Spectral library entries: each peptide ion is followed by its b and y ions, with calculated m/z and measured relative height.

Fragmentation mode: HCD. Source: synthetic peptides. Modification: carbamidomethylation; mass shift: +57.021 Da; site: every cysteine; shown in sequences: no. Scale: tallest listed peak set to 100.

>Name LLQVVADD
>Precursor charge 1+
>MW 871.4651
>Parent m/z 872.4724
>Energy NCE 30
"MZ","RelativeIntensity","annotation"
"227.175","15","b2"
"249.072","3","y2"
"320.109","6","y3"
"355.234","100","b3"
"419.177","4","y4"
"454.302","47","b4"
"518.246","2","y5"
"553.371","11","b5"
"624.408","4","b6"
"646.304","2","y6"

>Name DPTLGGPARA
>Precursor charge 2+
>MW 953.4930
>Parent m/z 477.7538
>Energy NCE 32
"MZ","RelativeIntensity","annotation"
"213.087","11","b2"
"314.135","32","b3"
"414.246","7","y4"
"420.240","5","y9²⁺"
"427.219","3","b4"
"471.267","20","y5"
"528.289","100","y6"
"641.373","31","y7"
"742.421","20","y8"

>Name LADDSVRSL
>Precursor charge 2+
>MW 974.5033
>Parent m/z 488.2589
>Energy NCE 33
"MZ","RelativeIntensity","annotation"
"185.128","25","b2"
"219.134","1","y2"
"300.155","4","b3"
"375.235","6","y3"
"474.303","8","y4"
"561.336","34","y5"
"676.362","34","y6"
"791.389","100","y7"
"844.416","4","b8"
"862.427","62","y8"

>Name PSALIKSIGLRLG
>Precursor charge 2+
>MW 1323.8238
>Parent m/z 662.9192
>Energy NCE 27
"MZ","RelativeIntensity","annotation"
"185.092","7","b2"
"256.129","41","b3"
"345.224","8","y3"
"369.213","81","b4"
"482.297","49","b5"
"515.330","26","y5"
"535.358","8","y10²⁺"
"568.861","29","b11²⁺"
"570.877","25","y11²⁺"
"610.392","15","b6"
"614.393","30","y12²⁺"
"625.403","22","b12²⁺"
"628.414","17","y6"
"697.424","9","b7"
"715.446","82","y7"
"810.508","6","b8"
"843.541","100","y8"
"956.625","48","y9"
"1069.709","15","y10"

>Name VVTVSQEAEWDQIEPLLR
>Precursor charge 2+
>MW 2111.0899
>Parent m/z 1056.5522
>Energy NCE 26
"MZ","RelativeIntensity","annotation"
"175.119","16","y1"
"199.144","6","b2"
"288.203","9","y2"
"300.192","13","b3"
"399.260","6","b4"
"401.287","1","y3"
"486.292","4","b5"
"498.340","100","y4"
"614.351","6","b6"
"627.382","56","y5"
"740.466","14","y6"
"743.393","14","b7"
"813.910","1","y13²⁺"
"814.430","11","b8"
"857.426","5","y14²⁺"
"868.525","12","y7"
"906.960","2","y15²⁺"
"943.473","16","b9"
"957.484","5","y16²⁺"
"983.552","35","y8"
"1129.552","7","b10"
"1169.631","34","y9"
"1244.579","6","b11"
"1298.674","23","y10"
"1369.711","21","y11"
"1372.638","4","b12"
"1485.722","8","b13"
"1498.754","12","y12"
"1614.765","6","b14"
"1626.812","3","y13"
"1713.844","6","y14"

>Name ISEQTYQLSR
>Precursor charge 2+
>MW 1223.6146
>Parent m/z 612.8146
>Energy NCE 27
"MZ","RelativeIntensity","annotation"
"175.119","15","y1"
"201.123","46","b2"
"262.151","49","y2"
"330.166","7","b3"
"333.682","2","y5²⁺"
"375.235","46","y3"
"384.206","3","y6²⁺"
"448.235","15","y7²⁺"
"458.225","14","b4"
"503.294","61","y4"
"512.757","11","y8²⁺"
"556.273","12","y9²⁺"
"559.272","7","b5"
"666.357","72","y5"
"722.336","2","b6"
"767.405","100","y6"
"850.394","4","b7"
"895.463","60","y7"
"963.478","2","b8"
"1024.506","50","y8"
"1111.538","75","y9"

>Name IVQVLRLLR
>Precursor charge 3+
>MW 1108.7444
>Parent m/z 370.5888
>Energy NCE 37
"MZ","RelativeIntensity","annotation"
"175.119","100","y1"
"201.147","4","y3²⁺"
"213.160","11","b2"
"279.198","5","y4²⁺"
"288.203","19","y2"
"335.740","9","y5²⁺"
"341.218","3","b3"
"385.274","20","y6²⁺"
"401.287","38","y3"
"449.303","73","y7²⁺"
"498.837","71","y8²⁺"
"557.388","2","y4"
"670.472","4","y5"
"769.541","3","y6"
"822.556","3","b7"

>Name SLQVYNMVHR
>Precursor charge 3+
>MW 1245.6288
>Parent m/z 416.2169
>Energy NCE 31
"MZ","RelativeIntensity","annotation"
"156.593","1","y2²⁺"
"175.119","48","y1"
"201.123","37","b2"
"271.647","4","y4²⁺"
"312.178","56","y2"
"328.668","10","y5²⁺"
"329.182","11","b3"
"410.200","26","y6²⁺"
"411.246","55","y3"
"428.250","1","b4"
"459.734","12","y7²⁺"
"523.764","1","y8²⁺"
"542.287","45","y4"
"656.330","81","y5"
"819.393","100","y6"
"918.461","10","y7"

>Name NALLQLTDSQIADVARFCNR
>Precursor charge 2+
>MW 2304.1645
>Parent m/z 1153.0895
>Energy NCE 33
"MZ","RelativeIntensity","annotation"
"175.119","11","y1"
"186.087","11","b2"
"299.171","22","b3"
"412.255","11","b4"
"596.261","6","y4"
"653.398","6","b6"
"718.857","100","y12²⁺"
"922.468","33","y7"

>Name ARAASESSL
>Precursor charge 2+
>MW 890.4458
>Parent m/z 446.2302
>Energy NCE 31
"MZ","RelativeIntensity","annotation"
"132.102","82","y1"
"219.134","59","y2"
"228.146","7","b2"
"229.130","3","b5²⁺"
"299.183","4","b3"
"306.166","4","y3"
"370.220","18","b4"
"457.252","31","b5"
"586.294","100","b6"
"673.326","70","b7"
"760.358","67","b8"

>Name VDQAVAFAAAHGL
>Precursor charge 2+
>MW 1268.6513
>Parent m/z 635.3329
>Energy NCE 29
"MZ","RelativeIntensity","annotation"
"132.102","2","y1"
"215.103","17","b2"
"326.182","48","y3"
"343.161","47","b3"
"379.203","2","y8²⁺"
"397.219","16","y4"
"414.198","64","b4"
"468.257","25","y5"
"513.267","14","b5"
"528.285","3","y11²⁺"
"539.294","31","y6"
"584.304","5","b6"
"686.362","46","y7"
"731.372","2","b7"
"757.399","100","y8"
"856.468","51","y9"
"927.505","31","y10"
"1055.563","5","y11"
"1170.590","7","y12"